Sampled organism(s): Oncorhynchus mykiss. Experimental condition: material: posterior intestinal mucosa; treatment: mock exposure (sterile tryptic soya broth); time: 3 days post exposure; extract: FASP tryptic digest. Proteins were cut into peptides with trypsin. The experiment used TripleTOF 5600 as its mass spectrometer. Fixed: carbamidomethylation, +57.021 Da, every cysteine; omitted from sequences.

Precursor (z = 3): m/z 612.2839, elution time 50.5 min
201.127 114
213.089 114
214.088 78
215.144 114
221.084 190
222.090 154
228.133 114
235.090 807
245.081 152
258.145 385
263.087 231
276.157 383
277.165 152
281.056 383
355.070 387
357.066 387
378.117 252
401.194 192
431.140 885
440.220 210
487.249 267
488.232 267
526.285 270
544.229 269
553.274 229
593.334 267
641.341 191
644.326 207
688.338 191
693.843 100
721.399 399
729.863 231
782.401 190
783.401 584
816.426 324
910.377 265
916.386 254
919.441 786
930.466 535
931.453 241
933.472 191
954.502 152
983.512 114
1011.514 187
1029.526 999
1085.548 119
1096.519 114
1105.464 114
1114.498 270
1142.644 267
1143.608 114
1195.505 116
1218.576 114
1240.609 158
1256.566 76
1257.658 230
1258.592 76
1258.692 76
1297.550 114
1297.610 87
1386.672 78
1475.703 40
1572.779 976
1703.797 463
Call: MMDAEDIVNTARPDEK, probability 0.99
Molecular formula: C74H123N21O29S2; Precursor error: +3.4 ppm; Bonds covered: 11 of 15; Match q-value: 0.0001; Residues the ladder does not order: D6-I7, T10-A11, P13-D14, E15-K16
Peak labels:
1029.526 → y9
1572.779 → y14
431.140 → b4-H2O
235.090 → a2
930.466 → y8
1703.797 → y15
258.145 → y2-H2O
276.157 → y2
816.426 → y7
488.232 → y4
378.117 → b3
263.087 → b2
1257.658 → y11
644.326 → y5
1011.514 → y9-H2O
1240.609 → y11-NH3
245.081 → b2-H2O
213.089 → PD internal
693.843 → y12 2+
1386.672 → y12